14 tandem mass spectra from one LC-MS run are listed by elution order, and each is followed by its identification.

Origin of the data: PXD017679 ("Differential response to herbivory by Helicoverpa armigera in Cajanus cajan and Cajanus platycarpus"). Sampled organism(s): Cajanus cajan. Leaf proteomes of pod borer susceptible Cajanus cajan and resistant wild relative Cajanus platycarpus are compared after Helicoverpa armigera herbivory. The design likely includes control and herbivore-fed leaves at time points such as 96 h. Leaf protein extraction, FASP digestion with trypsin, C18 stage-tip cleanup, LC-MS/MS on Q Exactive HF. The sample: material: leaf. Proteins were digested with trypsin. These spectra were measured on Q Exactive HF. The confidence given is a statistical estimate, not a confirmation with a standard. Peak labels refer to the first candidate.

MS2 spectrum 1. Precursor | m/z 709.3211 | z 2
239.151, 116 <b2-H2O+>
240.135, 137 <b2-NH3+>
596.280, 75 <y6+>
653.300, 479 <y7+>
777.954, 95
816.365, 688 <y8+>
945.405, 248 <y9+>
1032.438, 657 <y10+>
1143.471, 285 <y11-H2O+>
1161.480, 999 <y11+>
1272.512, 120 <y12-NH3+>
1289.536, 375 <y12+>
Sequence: KQESEYGSGYGGR
Match confidence: 99%
Next best: nothing close

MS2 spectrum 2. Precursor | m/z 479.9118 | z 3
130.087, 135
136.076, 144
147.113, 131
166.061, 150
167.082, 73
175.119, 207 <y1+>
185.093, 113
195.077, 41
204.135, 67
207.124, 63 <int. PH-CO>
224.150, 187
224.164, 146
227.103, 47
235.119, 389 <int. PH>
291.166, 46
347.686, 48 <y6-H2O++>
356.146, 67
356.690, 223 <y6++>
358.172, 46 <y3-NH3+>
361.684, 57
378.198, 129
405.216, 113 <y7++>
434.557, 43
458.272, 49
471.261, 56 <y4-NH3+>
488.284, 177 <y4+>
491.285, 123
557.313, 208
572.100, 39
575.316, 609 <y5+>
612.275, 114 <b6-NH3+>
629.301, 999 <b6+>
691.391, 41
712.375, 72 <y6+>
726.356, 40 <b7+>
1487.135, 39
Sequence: RGQATDPHSIAER
Match confidence: 90%
Next best: nothing close

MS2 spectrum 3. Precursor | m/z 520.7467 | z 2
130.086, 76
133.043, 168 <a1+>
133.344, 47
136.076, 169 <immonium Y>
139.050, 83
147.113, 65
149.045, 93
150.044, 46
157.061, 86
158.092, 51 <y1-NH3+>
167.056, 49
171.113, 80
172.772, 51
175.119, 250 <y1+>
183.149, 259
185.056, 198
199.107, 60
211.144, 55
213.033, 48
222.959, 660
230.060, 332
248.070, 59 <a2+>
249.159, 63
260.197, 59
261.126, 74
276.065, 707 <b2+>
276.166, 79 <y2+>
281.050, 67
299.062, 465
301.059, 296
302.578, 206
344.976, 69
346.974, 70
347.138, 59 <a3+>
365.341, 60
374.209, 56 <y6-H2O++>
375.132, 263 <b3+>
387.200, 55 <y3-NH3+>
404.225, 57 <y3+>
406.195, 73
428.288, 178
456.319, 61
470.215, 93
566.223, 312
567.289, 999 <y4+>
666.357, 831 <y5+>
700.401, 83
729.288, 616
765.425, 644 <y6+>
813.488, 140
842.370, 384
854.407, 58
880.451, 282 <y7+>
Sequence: C[+57.0215]DVVYQTR
Match confidence: 99%
Next best: nothing close

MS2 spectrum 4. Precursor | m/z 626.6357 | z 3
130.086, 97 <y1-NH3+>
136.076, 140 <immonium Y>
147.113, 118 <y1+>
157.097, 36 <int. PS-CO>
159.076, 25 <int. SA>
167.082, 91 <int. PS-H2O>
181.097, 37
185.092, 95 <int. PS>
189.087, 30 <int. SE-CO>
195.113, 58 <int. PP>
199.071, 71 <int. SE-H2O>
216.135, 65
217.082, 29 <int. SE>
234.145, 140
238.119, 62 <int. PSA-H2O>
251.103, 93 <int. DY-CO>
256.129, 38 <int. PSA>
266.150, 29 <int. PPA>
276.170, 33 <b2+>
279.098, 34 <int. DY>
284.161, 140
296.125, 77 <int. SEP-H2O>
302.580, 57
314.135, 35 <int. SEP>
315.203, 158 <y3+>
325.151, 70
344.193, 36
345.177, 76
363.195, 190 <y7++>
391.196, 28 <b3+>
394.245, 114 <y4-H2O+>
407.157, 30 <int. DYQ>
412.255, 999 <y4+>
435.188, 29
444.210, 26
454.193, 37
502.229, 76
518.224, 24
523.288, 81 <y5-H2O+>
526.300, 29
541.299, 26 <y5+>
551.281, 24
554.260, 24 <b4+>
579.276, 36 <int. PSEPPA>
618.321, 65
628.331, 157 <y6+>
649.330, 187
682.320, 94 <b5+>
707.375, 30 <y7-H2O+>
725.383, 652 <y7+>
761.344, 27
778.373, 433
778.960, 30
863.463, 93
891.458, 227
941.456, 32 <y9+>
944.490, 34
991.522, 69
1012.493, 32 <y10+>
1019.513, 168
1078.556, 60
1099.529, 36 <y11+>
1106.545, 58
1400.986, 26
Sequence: FKDYQPSASEPSEPPAK
Match confidence: 99%
Next best: nothing close

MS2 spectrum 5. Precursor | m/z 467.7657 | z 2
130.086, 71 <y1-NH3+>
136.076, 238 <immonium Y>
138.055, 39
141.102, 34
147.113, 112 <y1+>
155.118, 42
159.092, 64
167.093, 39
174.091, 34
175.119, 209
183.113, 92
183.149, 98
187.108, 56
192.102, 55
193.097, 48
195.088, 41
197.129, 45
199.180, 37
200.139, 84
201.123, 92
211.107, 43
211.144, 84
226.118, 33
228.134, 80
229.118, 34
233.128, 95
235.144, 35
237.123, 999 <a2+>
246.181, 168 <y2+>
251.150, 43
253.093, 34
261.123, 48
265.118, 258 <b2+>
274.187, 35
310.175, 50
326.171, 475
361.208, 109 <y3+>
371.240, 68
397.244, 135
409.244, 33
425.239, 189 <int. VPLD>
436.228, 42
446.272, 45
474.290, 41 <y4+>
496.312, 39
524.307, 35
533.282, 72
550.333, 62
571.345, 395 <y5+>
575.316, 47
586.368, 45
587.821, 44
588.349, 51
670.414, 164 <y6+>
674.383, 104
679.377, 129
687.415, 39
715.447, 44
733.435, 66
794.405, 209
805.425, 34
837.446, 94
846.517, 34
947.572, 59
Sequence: TYVPLDVK
Match confidence: 99%
Next best: nothing close
Apparently also in the isolation window: VEPQTLFSKPVR, 3+, precursor 467.60. Ions: y1+ 175.119, b2+ 229.118, y2+ 274.187, b3+ 326.171, y3+ 371.240, y5+ 586.368, y6+ 733.435, y7+ 846.517, y8+ 947.572

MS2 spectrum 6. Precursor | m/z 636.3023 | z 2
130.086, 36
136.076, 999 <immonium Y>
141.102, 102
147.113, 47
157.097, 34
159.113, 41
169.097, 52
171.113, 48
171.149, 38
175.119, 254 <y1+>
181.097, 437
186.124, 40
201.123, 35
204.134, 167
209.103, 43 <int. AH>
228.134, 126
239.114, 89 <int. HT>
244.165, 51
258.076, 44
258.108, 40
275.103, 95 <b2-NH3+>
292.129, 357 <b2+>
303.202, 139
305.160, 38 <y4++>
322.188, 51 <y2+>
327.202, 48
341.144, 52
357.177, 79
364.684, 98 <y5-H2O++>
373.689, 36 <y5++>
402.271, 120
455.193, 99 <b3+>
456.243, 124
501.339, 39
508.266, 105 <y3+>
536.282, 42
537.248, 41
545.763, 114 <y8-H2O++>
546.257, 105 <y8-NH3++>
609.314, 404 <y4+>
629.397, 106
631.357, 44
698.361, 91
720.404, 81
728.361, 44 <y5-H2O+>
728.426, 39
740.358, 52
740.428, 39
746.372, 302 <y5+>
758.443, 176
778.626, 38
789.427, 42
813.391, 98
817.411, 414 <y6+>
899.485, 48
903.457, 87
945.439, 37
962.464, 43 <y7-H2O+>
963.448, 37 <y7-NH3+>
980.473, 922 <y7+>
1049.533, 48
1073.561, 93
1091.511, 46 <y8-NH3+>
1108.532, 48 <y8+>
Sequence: YQYAHTWFR
Match confidence: 99%
Next best: nothing close
Apparently also in the isolation window: TPVHTIASNAGVEGAVVVGK, 3+, precursor 636.02. Ions: y1+ 147.113, y2+ 204.134, y3+ 303.202, y4+ 402.271, y5+ 501.339, b5+ 536.282, y7+ 629.397, b7+ 720.404, y8+ 758.443, b11+ 1049.533

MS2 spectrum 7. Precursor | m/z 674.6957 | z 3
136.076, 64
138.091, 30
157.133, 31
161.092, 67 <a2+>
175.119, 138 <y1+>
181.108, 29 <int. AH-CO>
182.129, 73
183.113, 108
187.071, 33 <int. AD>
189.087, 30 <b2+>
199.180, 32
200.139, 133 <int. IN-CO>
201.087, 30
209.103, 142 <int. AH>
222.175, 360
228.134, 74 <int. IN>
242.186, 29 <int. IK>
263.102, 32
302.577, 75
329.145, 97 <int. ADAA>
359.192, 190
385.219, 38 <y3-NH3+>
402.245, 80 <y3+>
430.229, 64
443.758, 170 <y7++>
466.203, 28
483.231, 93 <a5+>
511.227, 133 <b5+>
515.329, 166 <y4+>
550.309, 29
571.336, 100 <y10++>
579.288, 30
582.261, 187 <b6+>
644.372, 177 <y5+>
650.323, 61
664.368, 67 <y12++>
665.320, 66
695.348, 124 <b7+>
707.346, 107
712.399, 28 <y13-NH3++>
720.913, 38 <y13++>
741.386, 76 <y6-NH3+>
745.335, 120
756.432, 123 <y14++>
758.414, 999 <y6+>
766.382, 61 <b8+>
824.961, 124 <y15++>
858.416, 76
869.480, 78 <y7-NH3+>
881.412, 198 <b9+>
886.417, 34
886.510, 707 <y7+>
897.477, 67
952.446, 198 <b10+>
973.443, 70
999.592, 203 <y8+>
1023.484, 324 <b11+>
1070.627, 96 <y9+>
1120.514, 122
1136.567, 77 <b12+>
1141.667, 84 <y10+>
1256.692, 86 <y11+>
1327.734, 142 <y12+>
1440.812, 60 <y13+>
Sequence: TSNAHAIADAAIKNEINLR
Match confidence: 99%
Next best: nothing close

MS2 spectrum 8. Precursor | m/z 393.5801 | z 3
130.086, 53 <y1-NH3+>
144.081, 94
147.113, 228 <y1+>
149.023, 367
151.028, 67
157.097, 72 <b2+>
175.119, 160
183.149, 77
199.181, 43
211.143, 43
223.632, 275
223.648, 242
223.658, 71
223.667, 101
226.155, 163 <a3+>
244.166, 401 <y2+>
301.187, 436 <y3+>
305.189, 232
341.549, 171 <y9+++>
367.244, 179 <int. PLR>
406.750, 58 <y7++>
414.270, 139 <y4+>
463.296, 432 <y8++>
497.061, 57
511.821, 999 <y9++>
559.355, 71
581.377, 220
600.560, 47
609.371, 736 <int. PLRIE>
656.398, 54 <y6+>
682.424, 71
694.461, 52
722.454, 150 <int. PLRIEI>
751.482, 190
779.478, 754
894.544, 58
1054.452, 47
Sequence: GVPLRIEIGPK
Match confidence: 99%
Next best: nothing close

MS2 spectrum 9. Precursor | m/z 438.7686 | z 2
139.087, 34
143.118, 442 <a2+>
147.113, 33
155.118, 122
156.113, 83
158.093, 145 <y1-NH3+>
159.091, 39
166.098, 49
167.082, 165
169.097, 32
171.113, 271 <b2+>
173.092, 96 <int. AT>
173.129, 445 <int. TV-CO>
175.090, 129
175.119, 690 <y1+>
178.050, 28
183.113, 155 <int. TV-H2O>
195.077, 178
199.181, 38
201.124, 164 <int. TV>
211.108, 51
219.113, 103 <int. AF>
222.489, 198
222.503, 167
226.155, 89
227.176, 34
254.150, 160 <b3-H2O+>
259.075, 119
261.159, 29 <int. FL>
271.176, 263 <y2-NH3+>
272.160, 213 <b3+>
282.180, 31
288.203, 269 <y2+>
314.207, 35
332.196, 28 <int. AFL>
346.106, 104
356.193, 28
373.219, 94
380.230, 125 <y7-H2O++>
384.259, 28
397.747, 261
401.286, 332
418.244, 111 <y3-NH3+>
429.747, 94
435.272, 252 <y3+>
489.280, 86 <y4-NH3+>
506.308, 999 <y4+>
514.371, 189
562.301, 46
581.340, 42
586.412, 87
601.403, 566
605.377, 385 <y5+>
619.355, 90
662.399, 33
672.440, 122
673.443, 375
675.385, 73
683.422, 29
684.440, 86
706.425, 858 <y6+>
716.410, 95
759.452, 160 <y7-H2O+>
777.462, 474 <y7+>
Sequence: VATVAFLR
Match confidence: 99%
Next best: nothing close

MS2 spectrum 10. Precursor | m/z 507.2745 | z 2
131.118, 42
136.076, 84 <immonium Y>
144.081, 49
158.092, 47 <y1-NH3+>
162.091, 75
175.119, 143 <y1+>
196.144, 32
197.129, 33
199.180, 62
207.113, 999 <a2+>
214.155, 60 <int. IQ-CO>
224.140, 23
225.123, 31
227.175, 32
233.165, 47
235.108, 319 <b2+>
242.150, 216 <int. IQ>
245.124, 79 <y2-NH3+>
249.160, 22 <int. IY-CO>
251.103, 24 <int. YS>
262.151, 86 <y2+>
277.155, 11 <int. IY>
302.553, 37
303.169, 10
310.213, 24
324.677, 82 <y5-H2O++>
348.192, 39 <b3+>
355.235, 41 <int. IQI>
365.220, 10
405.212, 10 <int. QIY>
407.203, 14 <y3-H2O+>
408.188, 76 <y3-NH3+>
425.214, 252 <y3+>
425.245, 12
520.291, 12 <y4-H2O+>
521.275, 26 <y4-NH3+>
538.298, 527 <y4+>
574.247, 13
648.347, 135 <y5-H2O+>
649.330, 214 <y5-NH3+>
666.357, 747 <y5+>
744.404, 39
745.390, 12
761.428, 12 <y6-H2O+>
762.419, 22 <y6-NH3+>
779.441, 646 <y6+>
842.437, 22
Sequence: SFIQIYSR
Match confidence: 99%
Next best: nothing close

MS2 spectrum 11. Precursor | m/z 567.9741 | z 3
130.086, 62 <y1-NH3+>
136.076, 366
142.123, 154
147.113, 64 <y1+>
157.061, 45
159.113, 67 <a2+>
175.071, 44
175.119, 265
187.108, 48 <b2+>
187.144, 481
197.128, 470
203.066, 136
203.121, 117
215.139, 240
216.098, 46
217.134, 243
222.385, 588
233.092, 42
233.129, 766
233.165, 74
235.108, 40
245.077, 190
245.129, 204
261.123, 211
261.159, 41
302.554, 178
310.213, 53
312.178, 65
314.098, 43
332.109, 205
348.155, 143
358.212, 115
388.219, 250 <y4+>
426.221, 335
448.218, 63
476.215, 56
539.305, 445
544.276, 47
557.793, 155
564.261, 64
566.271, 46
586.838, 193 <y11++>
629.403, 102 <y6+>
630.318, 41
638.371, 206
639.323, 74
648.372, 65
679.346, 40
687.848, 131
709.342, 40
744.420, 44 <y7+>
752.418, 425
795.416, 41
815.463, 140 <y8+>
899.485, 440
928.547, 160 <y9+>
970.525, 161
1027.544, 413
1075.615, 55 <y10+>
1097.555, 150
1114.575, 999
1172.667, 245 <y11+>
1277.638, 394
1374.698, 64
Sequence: VSDEVPFLADLKPSGK
Match confidence: 90%
Next best: nothing close

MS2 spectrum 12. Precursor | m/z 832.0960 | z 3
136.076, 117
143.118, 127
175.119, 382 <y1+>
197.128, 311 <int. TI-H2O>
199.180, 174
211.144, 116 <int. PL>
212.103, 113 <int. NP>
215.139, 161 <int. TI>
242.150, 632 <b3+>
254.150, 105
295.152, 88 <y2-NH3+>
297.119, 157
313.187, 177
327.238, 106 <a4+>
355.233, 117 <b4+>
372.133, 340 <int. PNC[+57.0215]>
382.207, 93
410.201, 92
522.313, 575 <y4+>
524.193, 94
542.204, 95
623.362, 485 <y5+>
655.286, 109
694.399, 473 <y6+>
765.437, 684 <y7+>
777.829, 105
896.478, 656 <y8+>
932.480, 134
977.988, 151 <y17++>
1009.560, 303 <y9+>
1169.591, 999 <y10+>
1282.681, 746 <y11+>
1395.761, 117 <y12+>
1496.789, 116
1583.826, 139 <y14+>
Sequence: GALIANPNC[+57.0215]STIIC[+57.0215]LMAATPLHR
Match confidence: 99%
Next best: nothing close

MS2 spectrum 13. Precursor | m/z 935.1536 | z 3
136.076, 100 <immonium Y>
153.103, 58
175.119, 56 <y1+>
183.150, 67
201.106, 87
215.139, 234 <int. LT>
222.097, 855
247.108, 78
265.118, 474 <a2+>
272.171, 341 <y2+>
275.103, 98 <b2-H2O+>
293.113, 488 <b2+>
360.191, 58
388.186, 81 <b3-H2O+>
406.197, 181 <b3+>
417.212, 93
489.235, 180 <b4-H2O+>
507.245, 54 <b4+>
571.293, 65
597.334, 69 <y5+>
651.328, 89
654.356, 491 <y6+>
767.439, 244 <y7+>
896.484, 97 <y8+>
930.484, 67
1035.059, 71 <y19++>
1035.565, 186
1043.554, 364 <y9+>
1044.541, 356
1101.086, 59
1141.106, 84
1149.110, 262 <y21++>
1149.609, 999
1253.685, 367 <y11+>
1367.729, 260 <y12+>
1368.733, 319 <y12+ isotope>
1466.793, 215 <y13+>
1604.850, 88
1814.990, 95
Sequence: EYLTPMGPTPLHVNPIFEIGPVEPR
Match confidence: 99%
Next best: nothing close

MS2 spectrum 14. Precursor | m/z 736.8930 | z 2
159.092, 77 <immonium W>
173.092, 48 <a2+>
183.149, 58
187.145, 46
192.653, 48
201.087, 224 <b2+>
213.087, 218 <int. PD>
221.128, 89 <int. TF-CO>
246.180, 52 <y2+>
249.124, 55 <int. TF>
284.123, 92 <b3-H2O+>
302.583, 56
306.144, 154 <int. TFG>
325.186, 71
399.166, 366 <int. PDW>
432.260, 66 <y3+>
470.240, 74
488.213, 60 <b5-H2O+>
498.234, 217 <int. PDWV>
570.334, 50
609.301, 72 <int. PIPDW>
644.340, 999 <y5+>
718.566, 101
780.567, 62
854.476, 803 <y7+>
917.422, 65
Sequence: AETFGIPIPDWVK
Match confidence: 90%
Next best: nothing close